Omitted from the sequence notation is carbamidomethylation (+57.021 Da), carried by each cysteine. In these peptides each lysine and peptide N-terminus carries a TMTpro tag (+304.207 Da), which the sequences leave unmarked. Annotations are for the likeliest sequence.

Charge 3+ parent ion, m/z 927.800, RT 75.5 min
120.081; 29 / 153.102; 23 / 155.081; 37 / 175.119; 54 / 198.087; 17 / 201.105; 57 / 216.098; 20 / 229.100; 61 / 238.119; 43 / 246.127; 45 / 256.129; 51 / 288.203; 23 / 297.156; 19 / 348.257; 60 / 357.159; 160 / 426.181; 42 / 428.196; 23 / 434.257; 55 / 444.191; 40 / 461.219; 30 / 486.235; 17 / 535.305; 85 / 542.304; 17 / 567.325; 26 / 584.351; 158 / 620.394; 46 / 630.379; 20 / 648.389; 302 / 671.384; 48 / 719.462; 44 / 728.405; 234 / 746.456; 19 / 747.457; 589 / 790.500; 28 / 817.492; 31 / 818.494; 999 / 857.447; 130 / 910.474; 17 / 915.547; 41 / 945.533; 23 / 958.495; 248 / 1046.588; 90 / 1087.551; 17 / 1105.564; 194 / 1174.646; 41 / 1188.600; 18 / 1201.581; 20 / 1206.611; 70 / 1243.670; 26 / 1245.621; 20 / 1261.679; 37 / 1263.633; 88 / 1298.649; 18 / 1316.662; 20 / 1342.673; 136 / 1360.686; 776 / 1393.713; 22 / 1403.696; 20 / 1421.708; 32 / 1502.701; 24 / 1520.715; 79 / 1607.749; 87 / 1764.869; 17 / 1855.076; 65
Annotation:
  175.12 y(1)
  288.20 y(2)
  584.35 y(5)
  671.38 y(6)
  728.41 y(7)
  857.45 y(8)
  958.50 y(9)
  1105.56 y(10)
  1206.61 y(11)
  1263.63 y(12)
  1360.69 y(13)
  1520.72 y(14)
  1607.75 y(15)
  434.26 b(1)
  535.31 b(2)
  648.39 b(3)
  747.46 b(4)
  818.49 b(5)
  915.55 b(6)
  1046.59 b(7)
  1174.65 b(8)
  1261.68 b(9)
  1421.71 b(10)
  567.33 y(5)-NH3
  1087.55 y(10)-H2O
  1188.60 y(11)-H2O
  1245.62 y(12)-H2O
  1342.67 y(13)-H2O
  1502.70 y(14)-H2O
  630.38 b(3)-H2O
  1243.67 b(9)-H2O
  1403.70 b(10)-H2O
  620.39 a(3)
  719.46 a(4)
  790.50 a(5)
  1393.71 a(10)
  155.08 PG internal
  198.09 QS-H2O internal
  201.11 PM-CO internal
  216.10 QS internal
  229.10 PM internal
  238.12 PGT-H2O internal
  256.13 PGT internal
  297.16 PAQ internal
  357.16 PMQ internal
  428.20 APMQ internal
  444.19 PMQS internal
  120.08 imm(F)
Best hit: ETLVAPMQSCPGTFTEGSPAQLR - secure, 99%
Modifications: only the fixed ones | Calculated monoisotopic mass: 2780.3798 Da

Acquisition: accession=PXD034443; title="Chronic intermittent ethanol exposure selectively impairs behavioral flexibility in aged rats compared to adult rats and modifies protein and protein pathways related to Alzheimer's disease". In terms of species, the sample is from Rattus norvegicus. Recorded for this sample: material: hippocampus; time: young adult (8 weeks old at start); tmt mix: ethanol gavage and water gavage rats; fraction: 23. Proteins were digested with trypsin. The mass spectrometer was Q Exactive HF.